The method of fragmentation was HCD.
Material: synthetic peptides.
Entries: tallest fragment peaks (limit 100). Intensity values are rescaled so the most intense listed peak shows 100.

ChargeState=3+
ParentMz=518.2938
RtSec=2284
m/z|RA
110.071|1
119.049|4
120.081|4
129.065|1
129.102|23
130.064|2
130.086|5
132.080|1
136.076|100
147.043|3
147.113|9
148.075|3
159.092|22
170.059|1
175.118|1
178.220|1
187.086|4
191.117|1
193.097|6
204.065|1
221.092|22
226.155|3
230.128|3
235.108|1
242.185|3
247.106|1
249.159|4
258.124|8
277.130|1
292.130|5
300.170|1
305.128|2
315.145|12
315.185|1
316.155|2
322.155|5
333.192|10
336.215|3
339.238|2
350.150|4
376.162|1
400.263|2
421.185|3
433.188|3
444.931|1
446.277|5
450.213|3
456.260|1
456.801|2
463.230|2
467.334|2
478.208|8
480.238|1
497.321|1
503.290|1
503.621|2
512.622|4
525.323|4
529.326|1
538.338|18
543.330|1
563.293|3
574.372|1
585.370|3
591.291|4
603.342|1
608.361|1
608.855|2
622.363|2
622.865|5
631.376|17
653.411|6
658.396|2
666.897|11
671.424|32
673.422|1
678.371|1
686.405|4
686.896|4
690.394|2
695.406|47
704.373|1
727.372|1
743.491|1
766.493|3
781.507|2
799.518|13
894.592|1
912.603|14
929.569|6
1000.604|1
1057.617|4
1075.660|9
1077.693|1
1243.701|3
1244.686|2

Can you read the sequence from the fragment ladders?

The precursor sits at m/z 518.2938 with charge 3+, so the neutral mass is 1551.860 Da.

y series (read from the C-terminus; start 19.018, water plus a proton):
y1 147.113: +128.095 = K
y2 333.192: +186.079 = W
y3 446.277: +113.085 = L/I
y4 574.372: +128.095 = K
y5 671.424: +97.052 = P
y6 799.518: +128.094 = K
y7 912.603: +113.085 = L/I
y8 1075.660: +163.057 = Y
Subtract the last y ion from the whole peptide (MH+): 477.21 = residues left unassigned

b series, N-terminal residue first, counted from a proton (1.007):
b2 221.092: +220.085 = a gap that fits G + Y (order open)
b3 292.130: +71.038 = A
b4 478.208: +186.078 = W

So far the sequence reads [220.085 Da]AWYLKPKLWK, with masses in place of the unread parts. I and L are not distinguished.

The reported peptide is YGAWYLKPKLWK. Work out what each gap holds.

Gap 220.085 -> YG (220.085)
Calculated mass 1551.860 Da; observed 1551.860 Da.

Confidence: 99%
What each peak is: 147.113 = y1; 333.192 = y2; 446.277 = y3; 574.372 = y4; 671.424 = y5; 336.215 = y5^2; 799.518 = y6; 400.263 = y6^2; 912.603 = y7; 456.801 = y7^2; 1075.660 = y8; 538.338 = y8^2; 631.376 = y9^2; 666.897 = y10^2; 444.931 = y10^3; 695.406 = y11^2; 221.092 = b2; 292.130 = b3; 478.208 = b4; 129.102 = y1-H2O; 130.086 = y1-NH3; 622.865 = y9-NH3^2; 686.896 = y11-NH3^2; 193.097 = a2; 450.213 = a4; 512.622 = precursor-NH3^3; 129.065 = int GA; 226.155 = int KP; 230.128 = int AW-CO; 242.185 = int LK; 258.124 = int AW; 300.170 = int LW; 315.145 = int GAW; 322.155 = int WY-CO; 339.238 = int LKP; 350.150 = int WY; 421.185 = int AWY; 467.334 = int LKPK; 136.076 = immonium Y; 159.092 = immonium W